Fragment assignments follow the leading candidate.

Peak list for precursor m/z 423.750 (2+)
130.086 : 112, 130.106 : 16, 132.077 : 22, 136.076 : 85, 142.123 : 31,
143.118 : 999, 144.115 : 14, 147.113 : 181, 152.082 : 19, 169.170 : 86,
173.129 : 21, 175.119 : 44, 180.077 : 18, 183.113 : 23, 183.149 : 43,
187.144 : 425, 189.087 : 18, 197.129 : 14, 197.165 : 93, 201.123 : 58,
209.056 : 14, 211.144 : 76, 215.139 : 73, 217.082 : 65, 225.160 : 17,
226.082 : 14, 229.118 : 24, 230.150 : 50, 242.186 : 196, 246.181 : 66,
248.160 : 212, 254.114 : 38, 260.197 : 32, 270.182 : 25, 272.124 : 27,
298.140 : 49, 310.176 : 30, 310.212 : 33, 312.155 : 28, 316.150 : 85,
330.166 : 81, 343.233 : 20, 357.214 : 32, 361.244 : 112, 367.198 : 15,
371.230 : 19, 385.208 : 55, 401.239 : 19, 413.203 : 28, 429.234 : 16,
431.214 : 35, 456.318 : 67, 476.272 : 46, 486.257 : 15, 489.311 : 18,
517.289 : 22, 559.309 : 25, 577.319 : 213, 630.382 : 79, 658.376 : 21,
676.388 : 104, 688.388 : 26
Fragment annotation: 147.113 (y1 +K), 248.160 (y2 +T), 361.244 (y3 +L), 476.272 (y4 +D), 577.319 (y5 +T), 676.388 (y6 +V), 270.182 (b2 +[Carbamidomethyl]-IV), 371.230 (b3 +T), 486.257 (b4 +D), 130.086 (y1-NH3), 230.150 (y2-H2O), 559.309 (y5-H2O), 658.376 (y6-H2O), 143.118 (a1), 242.186 (a2), 343.233 (a3), 173.129 (internal VT-CO), 183.113 (internal VT-H2O), 187.144 (internal LT-CO), 189.087 (internal TD-CO), 197.129 (internal LT-H2O), 201.123 (internal VT), 215.139 (internal LT), 217.082 (internal TD), 229.118 (internal DL), 298.140 (internal VTD-H2O), 312.155 (internal TDL-H2O), 316.150 (internal VTD), 330.166 (internal TDL), 429.234 (internal VTDL), 431.214 (internal TDLT)
First choice: [Carbamidomethyl]-IVTDLTK (45%); [Carbamidomethyl]-LVTDLTK (45%)
The I/L forms fit the peaks equally well.
Precursor neutral mass: 845.485 Da

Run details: Biological source: Equus caballus. Recorded for this sample: material: synovial fluid; health: osteochondrosis; extract: ProteoMiner low-abundance protein enrichment, on-bead tryptic digest. The digestion used trypsin. Instrument | Q Exactive.